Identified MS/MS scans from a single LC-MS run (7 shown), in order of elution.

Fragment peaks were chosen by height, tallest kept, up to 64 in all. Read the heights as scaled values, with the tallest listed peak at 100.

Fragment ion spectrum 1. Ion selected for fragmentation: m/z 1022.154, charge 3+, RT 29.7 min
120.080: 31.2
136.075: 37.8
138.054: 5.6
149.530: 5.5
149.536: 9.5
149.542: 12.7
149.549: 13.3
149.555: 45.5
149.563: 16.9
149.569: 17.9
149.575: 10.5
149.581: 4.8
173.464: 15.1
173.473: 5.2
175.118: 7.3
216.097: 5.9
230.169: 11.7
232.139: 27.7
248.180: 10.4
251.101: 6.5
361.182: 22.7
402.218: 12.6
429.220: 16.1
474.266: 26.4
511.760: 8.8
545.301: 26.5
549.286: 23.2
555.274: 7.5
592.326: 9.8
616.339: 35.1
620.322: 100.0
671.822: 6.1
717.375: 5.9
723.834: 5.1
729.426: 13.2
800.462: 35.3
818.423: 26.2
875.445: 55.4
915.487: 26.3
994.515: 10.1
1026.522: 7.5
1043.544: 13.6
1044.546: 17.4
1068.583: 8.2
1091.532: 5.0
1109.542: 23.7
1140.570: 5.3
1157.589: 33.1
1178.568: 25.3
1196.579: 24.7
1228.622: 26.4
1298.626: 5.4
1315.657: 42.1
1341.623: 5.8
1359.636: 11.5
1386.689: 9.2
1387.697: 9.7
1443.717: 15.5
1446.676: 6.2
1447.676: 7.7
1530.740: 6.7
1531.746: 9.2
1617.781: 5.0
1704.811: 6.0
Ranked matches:
#1 [+229.1629]-GDFAPTGFSSYSSSGASANQDALAALEGR via the M+1 peak, 99%
Mods: a TMT 6/10/11-plex tag on the N-terminus; Elemental formula: C128[13C]4H200N35[15N]O48; Theoretical neutral mass: 3062.4420 Da; Share of listed intensity explained: 79%; Backbone bonds with an ion: 26 of 28; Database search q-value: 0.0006; Organism: Chaetomium thermophilum
Matched peaks: 120.080 immonium F | 136.075 immonium Y | 175.118 y1 | 216.097 internal-SGA | 230.169 cleaved tag | 232.139 y2 | 251.101 internal-SY | 361.182 y3 | 402.218 b2 | 474.266 y4 | 545.301 y5 | 549.286 b3 | 592.326 a4 | 616.339 y6 | 620.322 b4 | 717.375 b5 | 729.426 y7 | 800.462 y8 | 818.423 b6 | 875.445 b7 | 915.487 y9 | 1026.522 y10-NH3 | 1043.544 y10 | 1044.546 y10 iso1 | 1091.532 b9-H2O | 1109.542 b9 | 1140.570 y11-NH3 | 1157.589 y11 | 1178.568 b10-H2O | 1196.579 b10 | 1228.622 y12 | 1298.626 y13-NH3 | 1315.657 y13 | 1341.623 b11-H2O | 1359.636 b11 | 1386.689 y14 | 1387.697 y14 iso1 | 1443.717 y15 | 1446.676 b12 | 1447.676 b12 iso1 | 1530.740 y16 | 1531.746 y16 iso1 | 1617.781 y17 | 1704.811 y18

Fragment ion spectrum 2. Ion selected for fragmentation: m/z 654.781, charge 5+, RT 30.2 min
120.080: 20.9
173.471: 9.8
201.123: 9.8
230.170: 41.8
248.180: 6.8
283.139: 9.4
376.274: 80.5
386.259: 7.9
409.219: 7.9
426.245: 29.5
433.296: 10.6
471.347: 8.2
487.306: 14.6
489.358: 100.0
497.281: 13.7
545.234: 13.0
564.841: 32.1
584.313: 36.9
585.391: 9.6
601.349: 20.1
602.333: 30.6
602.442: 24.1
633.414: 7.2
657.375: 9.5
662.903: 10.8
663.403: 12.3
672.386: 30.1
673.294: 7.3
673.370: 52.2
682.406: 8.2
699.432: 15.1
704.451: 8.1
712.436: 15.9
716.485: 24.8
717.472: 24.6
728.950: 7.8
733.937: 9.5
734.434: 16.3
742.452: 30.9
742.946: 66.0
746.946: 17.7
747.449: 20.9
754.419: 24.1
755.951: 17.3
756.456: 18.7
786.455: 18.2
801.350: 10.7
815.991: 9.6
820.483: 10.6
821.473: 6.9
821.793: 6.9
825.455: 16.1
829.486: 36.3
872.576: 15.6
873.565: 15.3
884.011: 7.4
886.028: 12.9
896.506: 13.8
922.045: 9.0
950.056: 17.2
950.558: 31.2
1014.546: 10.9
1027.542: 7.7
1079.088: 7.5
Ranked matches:
#1 [+229.1629]-ASVN[+0.9840]ALNNLK[+229.1629]PANFDQQLGVNIIK[+229.1629], 95%
Mods: a TMT 6/10/11-plex tag on the N-terminus, deamidation on N4, a TMT 6/10/11-plex tag on K10 and a TMT 6/10/11-plex tag on K24; Elemental formula: C138[13C]12H248N35[15N]3O42; Theoretical neutral mass: 3268.8752 Da; Share of listed intensity explained: 48%; Backbone bonds with an ion: 13 of 23; Organism: Chaetomium thermophilum
Matched peaks: 120.080 immonium F | 230.170 cleaved tag | 283.139 internal-PAN | 376.274 y1 | 471.347 y2-H2O | 487.306 b3 | 489.358 y2 | 545.234 internal-PANFD | 585.391 internal-NLK[+229.1629] | 602.333 b4 | 602.442 y3 | 673.294 internal-PANFDQ | 673.370 b5 | 699.432 internal-NNLK[+229.1629] | 716.485 y4 | 733.937 b10-H2O(2+) | 734.434 b10-NH3(2+) | 742.946 b10(2+) | 786.455 b6 | 872.576 y6 | 884.011 b13(2+) | 1014.546 b8 | 1079.088 b16(2+)

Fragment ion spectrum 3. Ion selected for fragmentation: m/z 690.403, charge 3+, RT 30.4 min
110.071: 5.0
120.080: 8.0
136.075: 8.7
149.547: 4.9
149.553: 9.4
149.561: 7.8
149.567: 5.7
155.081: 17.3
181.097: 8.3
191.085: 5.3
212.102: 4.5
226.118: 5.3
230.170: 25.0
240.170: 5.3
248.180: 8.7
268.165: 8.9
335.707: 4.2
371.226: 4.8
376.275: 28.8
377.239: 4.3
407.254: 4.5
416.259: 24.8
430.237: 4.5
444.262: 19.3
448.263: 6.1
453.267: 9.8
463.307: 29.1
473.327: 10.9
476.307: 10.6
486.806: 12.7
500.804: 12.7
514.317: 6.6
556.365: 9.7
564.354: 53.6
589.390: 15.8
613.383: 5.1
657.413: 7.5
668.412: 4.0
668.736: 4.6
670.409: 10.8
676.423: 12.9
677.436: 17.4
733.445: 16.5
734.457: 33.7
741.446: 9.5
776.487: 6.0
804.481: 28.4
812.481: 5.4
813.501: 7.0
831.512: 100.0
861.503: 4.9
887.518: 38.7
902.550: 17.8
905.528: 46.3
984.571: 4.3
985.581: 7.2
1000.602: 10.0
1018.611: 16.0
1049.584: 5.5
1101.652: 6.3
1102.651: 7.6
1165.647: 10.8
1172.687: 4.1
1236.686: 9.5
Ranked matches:
#1 [+229.1629]-FVLSGATLM[+15.9949]APGLTSK[+229.1629] via the M+2 peak, 99%
Mods: a TMT 6/10/11-plex tag on the N-terminus, oxidation on M9 and a TMT 6/10/11-plex tag on K16; Elemental formula: C88[13C]8H161N19[15N]2O26S; Theoretical neutral mass: 2066.1851 Da; Share of listed intensity explained: 73%; Backbone bonds with an ion: 15 of 15; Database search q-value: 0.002; Organism: Chaetomium thermophilum
Matched peaks: 120.080 immonium F | 155.081 internal-PG | 226.118 internal-APG | 230.170 cleaved tag | 268.165 internal-PGL | 376.275 y1 | 377.239 b1 | 407.254 y6-H2O(2+) | 416.259 y6(2+) | 463.307 y2 | 476.307 b2 | 564.354 y3 | 589.390 b3 | 676.423 b4 | 677.436 y4 | 733.445 b5 | 734.457 y5 | 776.487 a6 | 804.481 b6 | 813.501 y6-H2O | 831.512 y6 | 887.518 b7-H2O | 902.550 y7 | 905.528 b7 | 985.581 y8-CH4SO | 1000.602 b8-H2O | 1018.611 b8 | 1049.584 y8 | 1101.652 b9-CH4SO | 1102.651 b9-CH4SO iso1 | 1165.647 b9 | 1172.687 b10-CH4SO | 1236.686 b10

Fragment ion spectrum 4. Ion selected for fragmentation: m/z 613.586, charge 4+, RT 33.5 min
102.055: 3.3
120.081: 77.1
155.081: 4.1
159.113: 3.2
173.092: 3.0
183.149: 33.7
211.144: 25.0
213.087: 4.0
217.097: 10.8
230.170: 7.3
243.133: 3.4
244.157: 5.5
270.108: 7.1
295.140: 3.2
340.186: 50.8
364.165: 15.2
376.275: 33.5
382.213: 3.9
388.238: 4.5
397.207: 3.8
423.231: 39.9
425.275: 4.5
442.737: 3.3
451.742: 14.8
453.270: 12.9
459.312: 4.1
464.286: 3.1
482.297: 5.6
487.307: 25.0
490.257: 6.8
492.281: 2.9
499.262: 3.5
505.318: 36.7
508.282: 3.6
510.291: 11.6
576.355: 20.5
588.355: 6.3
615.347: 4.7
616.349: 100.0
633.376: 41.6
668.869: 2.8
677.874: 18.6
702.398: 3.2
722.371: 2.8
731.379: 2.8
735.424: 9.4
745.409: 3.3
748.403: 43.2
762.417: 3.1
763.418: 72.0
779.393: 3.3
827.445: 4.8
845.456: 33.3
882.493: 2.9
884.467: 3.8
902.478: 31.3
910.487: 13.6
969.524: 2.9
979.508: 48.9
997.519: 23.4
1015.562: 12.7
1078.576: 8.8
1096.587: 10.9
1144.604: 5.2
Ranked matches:
#1 [+229.1629]-TGVEFFSVPIELGPN[+0.9840]GAEK[+229.1629] via the M+1 peak, 90%
Mods: a TMT 6/10/11-plex tag on the N-terminus, deamidation on N15 and a TMT 6/10/11-plex tag on K19; Elemental formula: C107[13C]8H178N22[15N]2O34; Theoretical neutral mass: 2449.3146 Da; Share of listed intensity explained: 92%; Backbone bonds with an ion: 16 of 18; Organism: Chaetomium thermophilum
Matched peaks: 102.055 immonium E | 120.081 immonium F | 155.081 internal-GP | 183.149 internal-PI-CO | 211.144 internal-PI | 213.087 internal-PN[+0.9840] | 230.170 cleaved tag | 243.133 internal-IE | 244.157 y2-H2O(2+) | 270.108 internal-GPN[+0.9840] | 340.186 internal-PIE | 376.275 y1 | 388.238 b2 | 397.207 internal-ELGP | 423.231 y6(2+) | 442.737 y7-H2O(2+) | 451.742 y7(2+) | 453.270 internal-PIEL | 459.312 a3 | 487.307 b3 | 505.318 y2 | 508.282 y8(2+) | 510.291 internal-PIELG | 576.355 y3 | 588.355 a4 | 616.349 b4 | 633.376 y4 | 668.869 y11-H2O(2+) | 677.874 y11(2+) | 731.379 y5-NH3 | 735.424 a5 | 745.409 b5-H2O | 748.403 y5 | 762.417 y13-NH3(2+) | 763.418 b5 | 827.445 y6-H2O | 845.456 y6 | 882.493 a6 | 884.467 y7-H2O | 902.478 y7 | 910.487 b6 | 969.524 a7 | 979.508 b7-H2O | 997.519 b7 | 1015.562 y8 | 1078.576 b8-H2O | 1096.587 b8 | 1144.604 y9

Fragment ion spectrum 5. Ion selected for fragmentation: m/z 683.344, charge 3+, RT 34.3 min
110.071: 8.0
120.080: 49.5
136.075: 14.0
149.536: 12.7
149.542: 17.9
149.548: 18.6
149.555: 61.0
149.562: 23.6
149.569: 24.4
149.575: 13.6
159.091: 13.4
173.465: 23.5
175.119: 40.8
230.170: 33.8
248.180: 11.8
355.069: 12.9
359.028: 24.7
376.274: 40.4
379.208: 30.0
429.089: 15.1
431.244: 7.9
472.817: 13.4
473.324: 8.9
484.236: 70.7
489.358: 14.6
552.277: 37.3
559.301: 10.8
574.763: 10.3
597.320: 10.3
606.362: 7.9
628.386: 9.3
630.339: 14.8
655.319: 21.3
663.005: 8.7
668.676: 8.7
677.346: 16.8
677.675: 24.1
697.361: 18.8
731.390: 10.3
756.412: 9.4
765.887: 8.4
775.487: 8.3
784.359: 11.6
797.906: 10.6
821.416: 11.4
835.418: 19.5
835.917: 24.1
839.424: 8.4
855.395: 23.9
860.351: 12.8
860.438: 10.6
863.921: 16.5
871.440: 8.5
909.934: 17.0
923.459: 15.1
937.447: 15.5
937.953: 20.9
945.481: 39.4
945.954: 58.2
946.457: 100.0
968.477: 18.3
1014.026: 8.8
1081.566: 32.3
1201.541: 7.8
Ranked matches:
#1 [+229.1629]-SNQATVDLIAEFEGFR plus a sodium ion in place of a proton (+21.982 Da), site not determined, 90%
Organism: Chaetomium thermophilum
Matched peaks: 120.080 immonium F | 175.119 y1 | 230.170 cleaved tag | 379.208 y3 | 431.244 b2 | 559.301 b3 | 630.339 b4 | 655.319 y5 | 677.346 precursor-H2O(3+) | 677.675 precursor-NH3(3+) | 731.390 b5 | 784.359 y6 | 855.395 y7 | 968.477 y8 | 1081.566 y9 | 1201.541 y10-NH3

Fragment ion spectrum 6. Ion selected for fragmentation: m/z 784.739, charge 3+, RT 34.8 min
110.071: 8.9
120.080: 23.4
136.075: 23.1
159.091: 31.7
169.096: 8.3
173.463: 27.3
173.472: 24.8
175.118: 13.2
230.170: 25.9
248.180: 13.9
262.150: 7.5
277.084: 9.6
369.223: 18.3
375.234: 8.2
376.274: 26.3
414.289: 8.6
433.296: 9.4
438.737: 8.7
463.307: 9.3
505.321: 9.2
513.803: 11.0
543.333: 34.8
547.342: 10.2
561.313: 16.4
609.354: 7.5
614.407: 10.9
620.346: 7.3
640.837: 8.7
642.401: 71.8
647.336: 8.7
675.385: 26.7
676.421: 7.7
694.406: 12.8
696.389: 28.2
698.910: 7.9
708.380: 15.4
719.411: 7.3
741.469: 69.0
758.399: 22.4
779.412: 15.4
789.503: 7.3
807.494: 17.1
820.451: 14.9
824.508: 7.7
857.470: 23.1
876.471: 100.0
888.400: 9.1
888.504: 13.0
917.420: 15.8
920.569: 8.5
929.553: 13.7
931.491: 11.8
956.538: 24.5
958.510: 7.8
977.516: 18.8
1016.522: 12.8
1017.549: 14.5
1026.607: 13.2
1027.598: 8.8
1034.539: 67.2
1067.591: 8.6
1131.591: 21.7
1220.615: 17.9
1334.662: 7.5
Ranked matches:
#1 [+229.1629]-AIEVVM[+15.9949]ENWGTPAFWLSR via the M+1 peak, 99%
Mods: a TMT 6/10/11-plex tag on the N-terminus and oxidation on M6; Elemental formula: C106[13C]4H164N25[15N]O29S; Theoretical neutral mass: 2350.1983 Da; Share of listed intensity explained: 57%; Backbone bonds with an ion: 16 of 17; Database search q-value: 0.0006; Organism: Chaetomium thermophilum
Matched peaks: 120.080 immonium F | 159.091 immonium W | 169.096 internal-PA | 175.118 y1 | 230.170 cleaved tag | 262.150 y2 | 277.084 internal-M[+15.9949]E | 375.234 y3 | 414.289 b2 | 438.737 y7(2+) | 543.333 b3 | 561.313 y4 | 614.407 a4 | 642.401 b4 | 708.380 y5 | 741.469 b5 | 779.412 y6 | 824.508 b6-CH4SO | 876.471 y7 | 888.504 b6 | 977.516 y8 | 1016.522 y9-H2O | 1017.549 b7 | 1034.539 y9 | 1067.591 b8-CH4SO | 1131.591 b8 | 1220.615 y10 | 1334.662 y11

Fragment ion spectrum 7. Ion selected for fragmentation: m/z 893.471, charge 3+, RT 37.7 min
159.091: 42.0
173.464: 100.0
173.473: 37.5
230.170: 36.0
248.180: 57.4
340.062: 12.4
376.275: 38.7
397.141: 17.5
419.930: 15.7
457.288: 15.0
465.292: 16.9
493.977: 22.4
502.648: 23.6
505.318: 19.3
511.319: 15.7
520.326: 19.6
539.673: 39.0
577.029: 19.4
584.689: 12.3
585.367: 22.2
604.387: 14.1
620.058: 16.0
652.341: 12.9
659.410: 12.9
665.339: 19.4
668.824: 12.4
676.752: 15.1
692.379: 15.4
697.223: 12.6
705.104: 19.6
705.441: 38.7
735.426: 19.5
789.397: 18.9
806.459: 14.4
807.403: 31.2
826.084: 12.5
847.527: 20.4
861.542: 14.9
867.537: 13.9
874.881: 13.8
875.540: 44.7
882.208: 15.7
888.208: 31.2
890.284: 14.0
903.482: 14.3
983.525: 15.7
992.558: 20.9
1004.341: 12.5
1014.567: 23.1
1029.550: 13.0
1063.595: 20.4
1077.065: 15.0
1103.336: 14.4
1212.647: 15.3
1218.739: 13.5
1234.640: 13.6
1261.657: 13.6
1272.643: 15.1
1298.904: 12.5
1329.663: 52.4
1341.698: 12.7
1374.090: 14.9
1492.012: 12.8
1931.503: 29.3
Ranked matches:
#1 [+229.1629]-APTVTSLDEEGWVAVSAMVEK[+229.1629] via the M+1 peak, 98%
Mods: a TMT 6/10/11-plex tag on the N-terminus and a TMT 6/10/11-plex tag on K21; Elemental formula: C113[13C]8H195N25[15N]2O38S; Theoretical neutral mass: 2676.4086 Da; Share of listed intensity explained: 23%; Backbone bonds with an ion: 10 of 20; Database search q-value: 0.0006; Organism: Chaetomium thermophilum
Matched peaks: 159.091 immonium W | 230.170 cleaved tag | 376.275 y1 | 505.318 y2 | 604.387 y3 | 735.426 y4 | 806.459 y5 | 992.558 y7 | 1014.567 b8 | 1063.595 y8 | 1272.643 b10 | 1329.663 b11

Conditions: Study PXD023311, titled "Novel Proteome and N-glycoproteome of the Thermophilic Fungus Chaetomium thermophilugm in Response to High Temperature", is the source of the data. Source species: Thermochaetoides thermophila. Recorded for this sample: strain: CGMCC 3.17990; material: mycelium; medium: CCM medium; time: 3 days growth; temperature: 30, 50 and 55 °C mixed in one TMT set; fraction: 17. The protease used was trypsin. Fragment spectra were generated by HCD and measured on Q Exactive Plus.